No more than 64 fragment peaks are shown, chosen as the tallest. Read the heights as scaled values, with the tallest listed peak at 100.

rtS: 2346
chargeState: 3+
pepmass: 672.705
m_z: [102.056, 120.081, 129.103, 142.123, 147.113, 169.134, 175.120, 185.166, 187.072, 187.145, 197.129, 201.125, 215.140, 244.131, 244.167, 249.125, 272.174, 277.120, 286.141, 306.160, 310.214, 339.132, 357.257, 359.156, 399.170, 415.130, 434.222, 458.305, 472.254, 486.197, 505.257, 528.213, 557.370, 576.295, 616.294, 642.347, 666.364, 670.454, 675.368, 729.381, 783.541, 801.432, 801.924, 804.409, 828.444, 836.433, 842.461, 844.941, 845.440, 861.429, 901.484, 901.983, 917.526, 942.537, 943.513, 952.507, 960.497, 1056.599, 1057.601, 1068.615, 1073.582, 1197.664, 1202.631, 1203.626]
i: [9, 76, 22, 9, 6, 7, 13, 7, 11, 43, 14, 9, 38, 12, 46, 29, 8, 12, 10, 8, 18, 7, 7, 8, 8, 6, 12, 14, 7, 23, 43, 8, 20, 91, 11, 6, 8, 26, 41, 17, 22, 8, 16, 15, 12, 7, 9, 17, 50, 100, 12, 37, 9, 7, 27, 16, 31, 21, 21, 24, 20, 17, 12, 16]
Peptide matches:
  LTISGVDKELVGEVAAQMR - secure
Elemental formula: C86H150N24O29S | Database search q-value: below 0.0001 | Order not fixed by the main ion series: L1-T2, S4-K8
Fragment annotation:
175.120: y1
306.160: y2
434.222: y3
505.257: y4
576.295: y5
675.368: y6
804.409: y7
861.429: y8
960.497: y9
1073.582: y10
1202.631: y11
844.941: y16^2+
901.484: y17^2+
215.140: b2
943.513: b9
1056.599: b10
836.433: y16-NH3^2+
197.129: b2-H2O
310.214: b3-H2O
187.145: a2
187.072: internal GE
201.125: internal IS
244.131: internal DK
286.141: internal VGE
359.156: internal SGVD
102.056: Imm-E
1057.601: b10 M+1
1203.626: y11 M+1

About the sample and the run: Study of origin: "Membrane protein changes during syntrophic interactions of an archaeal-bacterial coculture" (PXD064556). The study's record names Nitratidesulfovibrio vulgaris str. Hildenborough and Methanococcus maripaludis S2. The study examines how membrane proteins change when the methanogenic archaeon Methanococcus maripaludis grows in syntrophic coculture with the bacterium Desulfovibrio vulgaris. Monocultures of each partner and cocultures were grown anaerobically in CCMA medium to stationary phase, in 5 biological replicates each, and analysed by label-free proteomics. Recorded for this sample: material: whole cells; medium: CCMA medium, anaerobic, 37 °C; time: stationary phase. Proteins were subjected to digestion with trypsin. Which instrument and fragmentation? Orbitrap Exploris 480 and HCD.